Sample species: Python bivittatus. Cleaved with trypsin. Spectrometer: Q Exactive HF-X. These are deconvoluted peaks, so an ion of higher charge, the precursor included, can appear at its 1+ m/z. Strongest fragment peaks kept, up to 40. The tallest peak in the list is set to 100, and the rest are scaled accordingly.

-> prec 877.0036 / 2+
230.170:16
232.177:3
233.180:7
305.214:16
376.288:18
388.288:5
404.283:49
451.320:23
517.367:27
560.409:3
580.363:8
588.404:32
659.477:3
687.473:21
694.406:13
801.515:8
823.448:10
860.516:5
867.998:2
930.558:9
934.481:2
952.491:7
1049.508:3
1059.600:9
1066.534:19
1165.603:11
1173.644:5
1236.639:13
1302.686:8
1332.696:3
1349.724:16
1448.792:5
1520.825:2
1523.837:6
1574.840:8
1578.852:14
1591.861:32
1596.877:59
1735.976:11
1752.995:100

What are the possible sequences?
(tmtpro)-VLAVNQ(deam)ENEK(tmtpro)
Certainty: 99%

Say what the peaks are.
305.214 is intact tag, 376.288 is a1+, 404.283 is b1+, 451.320 is y1+, 517.367 is b2+, 560.409 is a3+, 580.363 is y2+, 588.404 is b3+, 659.477 is a4+, 687.473 is b4+, 694.406 is y3+, 801.515 is b5+, 823.448 is y4+, 867.998 is prec-H2O++, 930.558 is b6+, 934.481 is y5-H2O+, 952.491 is y5+, 1049.508 is y6-NH3+, 1059.600 is b7+, 1066.534 is y6+, 1165.603 is y7+, 1173.644 is b8+, 1236.639 is y8+, 1302.686 is b9+, 1332.696 is y9-NH3+, 1349.724 is y9+, 1752.995 is prec+

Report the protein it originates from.
Alpha-actinin-3 (LOC103058086, A0A9F2WJ77), residues 273 to 282; the same sequence is also encoded elsewhere (other genes: 1).

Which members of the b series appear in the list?
b1, b2, b3, b4, b5, b6, b7, b8 and b9.

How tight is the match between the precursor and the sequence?
The error is +0.7 ppm relative to the theoretical m/z of 877.0030.